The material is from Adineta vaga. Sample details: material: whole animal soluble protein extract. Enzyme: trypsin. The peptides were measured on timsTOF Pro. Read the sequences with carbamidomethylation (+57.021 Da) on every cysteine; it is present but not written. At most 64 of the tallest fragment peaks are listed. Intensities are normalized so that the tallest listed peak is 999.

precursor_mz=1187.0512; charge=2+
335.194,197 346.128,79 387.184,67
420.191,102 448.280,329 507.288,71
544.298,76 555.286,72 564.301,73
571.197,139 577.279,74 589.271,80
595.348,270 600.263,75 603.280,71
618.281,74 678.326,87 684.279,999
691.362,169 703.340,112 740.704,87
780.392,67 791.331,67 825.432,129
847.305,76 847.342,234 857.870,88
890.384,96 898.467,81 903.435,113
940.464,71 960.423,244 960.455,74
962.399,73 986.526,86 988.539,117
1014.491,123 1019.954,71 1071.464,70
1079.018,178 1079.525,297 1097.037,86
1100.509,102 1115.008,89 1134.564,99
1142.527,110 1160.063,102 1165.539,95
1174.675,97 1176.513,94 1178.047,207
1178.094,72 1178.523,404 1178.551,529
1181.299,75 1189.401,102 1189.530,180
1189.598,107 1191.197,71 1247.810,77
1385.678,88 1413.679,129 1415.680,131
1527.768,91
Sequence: TDGCHIYLSSVSLDTEFITSK [highly likely, 90%]
PTMs: only the fixed ones
Precursor error: -13.8 ppm
Matched intensity: 46%
Neutral mass: 2372.088 Da
Marked peaks: 335.194 y3 | 346.128 internal DTE | 448.280 y4 | 571.197 b5 | 595.348 y5 | 684.279 b6 | 825.432 y7 | 847.342 b7 | 940.464 y8 | 960.423 b8 | 1079.018 y19++ | 1079.525 y19++ iso1 | 1178.047 p-H2O++ | 1178.551 p-NH3++ | 1415.680 b13-H2O